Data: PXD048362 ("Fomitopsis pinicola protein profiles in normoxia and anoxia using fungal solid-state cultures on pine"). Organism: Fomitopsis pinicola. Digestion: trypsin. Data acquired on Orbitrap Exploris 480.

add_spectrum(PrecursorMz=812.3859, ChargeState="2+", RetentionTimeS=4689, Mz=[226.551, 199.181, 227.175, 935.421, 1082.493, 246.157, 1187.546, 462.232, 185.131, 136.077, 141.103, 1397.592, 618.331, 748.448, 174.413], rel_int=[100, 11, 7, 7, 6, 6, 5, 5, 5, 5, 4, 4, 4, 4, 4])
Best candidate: ILADEYGWDVTDAR
Reliability: 90%
Competing matches: n/a
Calculated monoisotopic mass: 1622.7577 Da | Bonds covered: 4 of 13 | Protein match: Elongation factor 2 (DAEQUDRAFT_15635, A0A165UIW9) | Residues: 618-631
Explained peaks:
246.16 → y2
462.23 → y4
1082.49 → y9
1397.59 → y12
227.18 → b2
199.18 → a2
136.08 → imm(Y)